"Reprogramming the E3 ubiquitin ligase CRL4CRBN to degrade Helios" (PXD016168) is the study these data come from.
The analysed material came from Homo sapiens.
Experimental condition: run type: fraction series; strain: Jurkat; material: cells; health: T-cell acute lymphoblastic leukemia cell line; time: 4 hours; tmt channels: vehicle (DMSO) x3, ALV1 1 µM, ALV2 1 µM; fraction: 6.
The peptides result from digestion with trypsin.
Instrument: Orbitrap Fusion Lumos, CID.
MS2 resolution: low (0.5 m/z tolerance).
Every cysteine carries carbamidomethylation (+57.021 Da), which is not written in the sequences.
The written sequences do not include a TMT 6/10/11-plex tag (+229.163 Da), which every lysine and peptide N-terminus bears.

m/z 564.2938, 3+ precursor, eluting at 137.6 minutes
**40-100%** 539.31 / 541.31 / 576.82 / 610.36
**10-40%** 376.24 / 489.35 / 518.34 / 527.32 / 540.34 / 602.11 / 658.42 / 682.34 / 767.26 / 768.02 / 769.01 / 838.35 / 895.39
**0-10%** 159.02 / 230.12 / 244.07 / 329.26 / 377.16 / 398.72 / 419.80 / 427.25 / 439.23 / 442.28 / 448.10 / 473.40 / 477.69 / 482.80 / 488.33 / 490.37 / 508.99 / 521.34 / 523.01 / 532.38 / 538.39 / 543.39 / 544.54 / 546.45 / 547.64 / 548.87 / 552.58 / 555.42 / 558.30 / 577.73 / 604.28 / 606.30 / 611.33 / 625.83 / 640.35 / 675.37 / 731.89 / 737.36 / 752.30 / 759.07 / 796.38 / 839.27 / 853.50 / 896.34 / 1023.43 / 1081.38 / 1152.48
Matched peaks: 376.24 y1+, 539.31 y2+, 610.36 y3+, 796.38 y4+, 398.72 y4++, 853.50 y5+, 427.25 y5++, 477.69 y6++, 543.39 y7++, 606.30 b3+, 737.36 b4+, 838.35 b5+, 419.80 b5++, 895.39 b6+, 1081.38 b7+, 541.31 b7++, 1152.48 b8+, 576.82 b8++, 658.42 b9++, 521.34 y2-H2O+, 439.23 b6-H2O++, 532.38 b7-H2O++, 159.02 W immonium, 377.16 y1+ isotope, 540.34 y2+ isotope, 611.33 y3+ isotope, 839.27 b5+ isotope, 896.34 b6+ isotope
Rank 1: DFNMTGWAYK (high)
Formula: C73[13C]8H117N15[15N]2O20S
Calculated monoisotopic mass: 1689.8591 Da
Error: +0.3 ppm
Intensity explained: 68%
Bond coverage: 7 of 9
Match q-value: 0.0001
Protein's organism: Homo sapiens
Order taken from the database: D1-N3